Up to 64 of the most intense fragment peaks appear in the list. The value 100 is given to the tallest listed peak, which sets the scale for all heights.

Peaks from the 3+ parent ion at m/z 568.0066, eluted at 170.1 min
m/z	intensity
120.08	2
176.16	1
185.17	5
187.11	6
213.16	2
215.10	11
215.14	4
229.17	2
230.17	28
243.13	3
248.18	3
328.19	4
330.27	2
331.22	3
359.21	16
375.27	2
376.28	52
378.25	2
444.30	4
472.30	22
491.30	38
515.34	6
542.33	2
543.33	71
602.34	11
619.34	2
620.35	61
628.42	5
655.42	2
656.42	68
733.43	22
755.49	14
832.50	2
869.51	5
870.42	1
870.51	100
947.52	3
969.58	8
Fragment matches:
- y1 +K(tmt), 376.28
- y2 +D, 491.30
- y3 +E, 620.35
- y4 +I, 733.43
- y5 +V, 832.50
- y6 +D, 947.52
- b1 +(tmt)-E, 359.21
- b2 +L, 472.30
- b3 +A, 543.33
- b4 +L, 656.42
- b5 +V, 755.49
- b6 +D, 870.51
- b7 +V, 969.58
- y3-H2O, 602.34
- a1, 331.22
- a2, 444.30
- a3, 515.34
- a4, 628.42
- int. LV-CO, 185.17
- int. VD-CO, 187.11
- int. LV, 213.16
- int. VD, 215.10
- int. IE-CO, 215.14
- int. IE, 243.13
- int. LVD, 328.19
- intact tag, 230.17
Rank 1: (tmt)-ELALVDVIEDK(tmt)
Conf.: 70%
Next best: (tmt)-ELALVDVLEDK(tmt) - 30%
Mass alone cannot separate the I and L versions.

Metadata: The sample was prepared from Homo sapiens. Conditions of this sample: material: lung tissue; clinical group: never-smoker lung adenocarcinoma without EGFR or ALK alteration; extract: tryptic peptides, high-pH reversed-phase fraction, global proteome; fraction: 8. The digestion used trypsin. Fragment spectra were generated by HCD and measured on Q Exactive.